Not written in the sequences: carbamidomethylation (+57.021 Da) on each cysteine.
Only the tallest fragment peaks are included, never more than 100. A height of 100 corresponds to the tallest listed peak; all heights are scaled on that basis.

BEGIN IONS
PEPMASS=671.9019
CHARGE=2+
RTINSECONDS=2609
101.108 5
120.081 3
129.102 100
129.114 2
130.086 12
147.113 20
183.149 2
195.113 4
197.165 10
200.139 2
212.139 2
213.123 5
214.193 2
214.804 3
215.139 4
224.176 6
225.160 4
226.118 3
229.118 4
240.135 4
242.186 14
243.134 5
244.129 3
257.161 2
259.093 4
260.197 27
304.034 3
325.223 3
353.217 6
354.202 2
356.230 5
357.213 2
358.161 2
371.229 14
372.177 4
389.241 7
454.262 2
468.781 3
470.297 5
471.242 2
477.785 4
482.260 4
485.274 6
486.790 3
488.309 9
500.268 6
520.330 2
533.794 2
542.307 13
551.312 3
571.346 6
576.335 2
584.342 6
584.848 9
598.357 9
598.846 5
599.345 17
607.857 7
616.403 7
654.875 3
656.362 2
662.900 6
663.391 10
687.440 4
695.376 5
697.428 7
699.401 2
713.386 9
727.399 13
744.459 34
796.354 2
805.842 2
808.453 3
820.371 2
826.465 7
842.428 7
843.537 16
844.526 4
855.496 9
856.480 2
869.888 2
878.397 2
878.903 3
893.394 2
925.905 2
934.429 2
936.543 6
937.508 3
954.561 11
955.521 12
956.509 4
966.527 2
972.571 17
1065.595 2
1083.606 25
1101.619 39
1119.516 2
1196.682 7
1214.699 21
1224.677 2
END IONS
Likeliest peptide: KLEEVGAKVEIK
How sure: 0.99
Chemical formula: C60H107N15O19
Monoisotopic mass: 1341.7868 Da
Error: +1.8 ppm
Intensity explained: 77%
Cleavages seen: 11 of 11
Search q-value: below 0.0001
Protein: Large ribosomal subunit protein bL12 (rplL, A0AAI8MNQ1)
Position in protein: 113-124
Species: Helicobacter cinaedi
Precursor neutral mass: 1341.789 Da
Residues the ladder does not order: none
Annotation: a1 at 101.11, y1-H2O at 129.10, y1-NH3 at 130.09, y1 at 147.11, internal AK at 200.14, a2 at 214.19, internal LE-CO at 215.14, b2-H2O at 224.18, b2-NH3 at 225.16, internal EV at 229.12, b2 at 242.19, internal LE at 243.13, internal GAK at 257.16, internal EE at 259.09, y2 at 260.20, b3-H2O at 353.22, b3-NH3 at 354.20, internal VGAK at 356.23, internal KVE at 357.21, internal EEV at 358.16, b3 at 371.23, internal LEE at 372.18, y3 at 389.24, b9-H2O++ at 468.78, y4-H2O at 470.30, internal LEEV at 471.24, b9++ at 477.79, b4-H2O at 482.26, y9++ at 486.79, y4 at 488.31, b4 at 500.27, b10-NH3++ at 533.79, b10++ at 542.31, y10++ at 551.31, a5 at 571.35, b11++ at 598.85, b5 at 599.35, y11++ at 607.86, y5 at 616.40, b6 at 656.36, parent-H2O++ at 662.90, parent-NH3++ at 663.39, y6 at 687.44, a7 at 699.40, b7 at 727.40, y7 at 744.46, y8 at 843.54, b8 at 855.50, b9-H2O at 936.54, b9 at 954.56, y9 at 972.57, b10-H2O at 1065.60, b10 at 1083.61, y10 at 1101.62, b11 at 1196.68, y11 at 1214.70

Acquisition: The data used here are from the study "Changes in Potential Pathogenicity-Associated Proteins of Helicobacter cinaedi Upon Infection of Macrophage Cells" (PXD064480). Organism of origin: Helicobacter cinaedi CCUG 18818 = ATCC BAA-847. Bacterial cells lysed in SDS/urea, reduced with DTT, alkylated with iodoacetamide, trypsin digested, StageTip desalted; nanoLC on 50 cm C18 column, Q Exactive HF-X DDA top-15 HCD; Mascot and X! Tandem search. Conditions of this sample: strain: ATCC BAA-847. Enzyme: trypsin.